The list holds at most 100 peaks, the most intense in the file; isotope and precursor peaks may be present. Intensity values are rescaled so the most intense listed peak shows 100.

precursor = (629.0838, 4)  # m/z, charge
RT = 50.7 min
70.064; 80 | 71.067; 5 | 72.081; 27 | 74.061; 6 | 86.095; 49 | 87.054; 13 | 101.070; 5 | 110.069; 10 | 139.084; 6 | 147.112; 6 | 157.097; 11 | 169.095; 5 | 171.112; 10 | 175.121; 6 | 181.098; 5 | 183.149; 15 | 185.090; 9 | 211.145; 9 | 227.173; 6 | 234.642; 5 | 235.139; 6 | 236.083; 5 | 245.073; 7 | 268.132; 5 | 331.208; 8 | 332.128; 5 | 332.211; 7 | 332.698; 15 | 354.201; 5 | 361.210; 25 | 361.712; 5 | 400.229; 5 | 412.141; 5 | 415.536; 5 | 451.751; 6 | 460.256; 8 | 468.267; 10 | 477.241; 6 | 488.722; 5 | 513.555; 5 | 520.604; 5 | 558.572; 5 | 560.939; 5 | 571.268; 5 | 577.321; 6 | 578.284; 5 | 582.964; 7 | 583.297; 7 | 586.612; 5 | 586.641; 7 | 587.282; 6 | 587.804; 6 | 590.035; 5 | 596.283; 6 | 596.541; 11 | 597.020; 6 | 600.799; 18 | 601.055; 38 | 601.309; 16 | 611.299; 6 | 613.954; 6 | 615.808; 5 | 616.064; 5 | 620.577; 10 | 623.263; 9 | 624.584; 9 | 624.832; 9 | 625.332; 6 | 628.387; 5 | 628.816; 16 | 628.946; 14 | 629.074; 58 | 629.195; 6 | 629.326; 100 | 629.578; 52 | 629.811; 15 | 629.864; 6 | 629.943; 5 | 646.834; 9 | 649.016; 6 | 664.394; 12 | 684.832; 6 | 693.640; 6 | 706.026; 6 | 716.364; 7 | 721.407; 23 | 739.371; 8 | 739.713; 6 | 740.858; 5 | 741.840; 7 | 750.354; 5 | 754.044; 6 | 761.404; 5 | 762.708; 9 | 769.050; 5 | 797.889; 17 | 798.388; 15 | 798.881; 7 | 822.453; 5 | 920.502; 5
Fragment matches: 175.121 is y1, 331.208 is y3, 468.267 is y4, 234.642 is y4++, 664.394 is y6, 332.698 is y6++, 721.407 is y7, 361.210 is y7++, 822.453 is y8, 460.256 is y9++, 646.834 is y13++, 477.241 is y14+++, 739.371 is y22+++, 600.799 is y24++++, 211.145 is b2, 571.268 is b6, 611.299 is b12++, 740.858 is b15++, 797.889 is b16++, 451.751 is y9-NH3++, 587.804 is y12-NH3++, 183.149 is a2, 629.074 is precursor++++, 157.097 is internal-VG, 185.090 is internal-PS, 70.064 is immonium P, 72.081 is immonium V, 74.061 is immonium T, 86.095 is immonium L/I, 87.054 is immonium N, 110.069 is immonium H, 71.067 is immonium P 13C, 361.712 is y7++ 13C, 601.055 is y24++++ 13C, 601.309 is y24++++ 13C2, 629.326 is precursor++++ 13C, 629.578 is precursor++++ 13C2, 798.388 is b16++ 13C
Putative peptide: LPSTGDSVVVEHTSANPTGPVHVGR - high, 90%
Modified residues: none
Formula: C107H173N33O37
Calculated mass: 2512.2670 Da
Precursor error: +15.5 ppm
Share of listed intensity explained: 64%
Cleavages seen: 14 of 24
Protein: Arginine--tRNA ligase (argS, I3R1D8)
Organism: Haloferax mediterranei
Order taken from the database: T4-D6, S7-E11, T13-A15, P20-V21, V23-G24

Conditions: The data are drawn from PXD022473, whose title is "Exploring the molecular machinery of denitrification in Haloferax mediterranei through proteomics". The sample derives from Haloferax mediterranei ATCC 33500. Proteolysis was carried out with trypsin. Fragmentation was carried out by CID.